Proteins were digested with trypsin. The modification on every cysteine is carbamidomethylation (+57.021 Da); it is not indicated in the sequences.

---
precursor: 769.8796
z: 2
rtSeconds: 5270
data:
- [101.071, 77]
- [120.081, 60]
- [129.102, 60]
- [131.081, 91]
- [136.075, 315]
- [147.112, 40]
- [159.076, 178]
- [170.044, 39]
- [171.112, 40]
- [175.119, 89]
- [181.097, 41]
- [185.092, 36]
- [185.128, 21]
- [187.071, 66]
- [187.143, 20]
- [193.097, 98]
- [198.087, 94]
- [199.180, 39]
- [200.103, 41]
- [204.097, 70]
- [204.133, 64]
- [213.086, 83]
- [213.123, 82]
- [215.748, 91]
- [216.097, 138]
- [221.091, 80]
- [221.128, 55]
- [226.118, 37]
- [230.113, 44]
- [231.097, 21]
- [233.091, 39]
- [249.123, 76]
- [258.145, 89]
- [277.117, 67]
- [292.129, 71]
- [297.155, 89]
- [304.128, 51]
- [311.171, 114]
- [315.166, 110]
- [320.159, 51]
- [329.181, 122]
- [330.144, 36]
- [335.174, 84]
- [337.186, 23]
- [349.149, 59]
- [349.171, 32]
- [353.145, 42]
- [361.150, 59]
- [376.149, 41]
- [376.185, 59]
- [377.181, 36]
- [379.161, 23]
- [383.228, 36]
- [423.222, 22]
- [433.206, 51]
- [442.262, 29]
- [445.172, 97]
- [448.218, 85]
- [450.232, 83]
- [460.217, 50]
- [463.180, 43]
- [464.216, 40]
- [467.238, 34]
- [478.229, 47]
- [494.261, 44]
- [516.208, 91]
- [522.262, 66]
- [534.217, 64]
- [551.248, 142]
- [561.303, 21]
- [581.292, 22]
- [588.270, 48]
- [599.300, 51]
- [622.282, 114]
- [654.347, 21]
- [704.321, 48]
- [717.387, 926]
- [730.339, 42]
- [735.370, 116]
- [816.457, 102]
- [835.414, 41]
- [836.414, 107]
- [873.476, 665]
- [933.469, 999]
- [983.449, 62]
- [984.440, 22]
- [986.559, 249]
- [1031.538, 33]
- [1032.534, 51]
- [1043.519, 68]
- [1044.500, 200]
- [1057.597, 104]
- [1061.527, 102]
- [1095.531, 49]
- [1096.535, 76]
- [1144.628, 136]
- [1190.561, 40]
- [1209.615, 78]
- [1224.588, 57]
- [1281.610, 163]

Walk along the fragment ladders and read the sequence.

The precursor at m/z 769.8796, charge 2+, has a neutral mass of 1537.745 Da.

y series | from C-terminus | start H2O + H+ (19.018):
y1 147.112: +128.094 = K
y2 204.133: +57.021 = G
y3 335.174: +131.041 = M
y4 464.216: +129.042 = E
y5 551.248: +87.032 = S
y6 622.282: +71.034 = A
y7 735.370: +113.088 = L/I
y8 836.414: +101.044 = T
y9 933.469: +97.055 = P
y10 1061.527: +128.058 = Q
y11 1224.588: +163.061 = Y
y12 1281.610: +57.022 = G
From: last y ion; to: whole peptide (MH+); difference: 257.14 = a mass that would fit E + K, or R + T

Take a proton (1.007) as the start and read the b series from the N-terminus:
b2 159.076: +158.069 = a mass that would fit A + S, or G + T
b3 258.145: +99.069 = V
b4 315.166: +57.021 = G
b5 478.229: +163.063 = Y

Putting the steps together: {158.069}VGYQPTLASEMGK. This is not a full sequence. Read L as L or I.

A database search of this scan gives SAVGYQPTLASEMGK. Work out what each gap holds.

The gap of 158.069 is SA, calculated 158.069.
Whole peptide: calculated 1537.745 Da, measured 1537.745.

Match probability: 99%
Fragment matches: y9 = 933.47, imm. Y = 136.08, y10-17 = 1044.50, b2 = 159.08, y12 = 1281.61, y5 = 551.25, y7 = 735.37, y6 = 622.28, b4 = 315.17, y8 = 836.41, y10 = 1061.53, a2 = 131.08, b3 = 258.15, b4-18 = 297.16, internal VGYQ = 448.22, y3 = 335.17, a5 = 450.23, imm. Q = 101.07, y10-18 = 1043.52, y10-18^2 = 522.26, y2 = 204.13, y5-17 = 534.22, y1-18 = 129.10, internal GYQ = 349.15, y11 = 1224.59, internal VGY = 320.16, internal PTLASE = 599.30, b5-18 = 460.22, b5 = 478.23, y1 = 147.11, y4 = 464.22, internal PTLA = 383.23, y9^2 = 467.24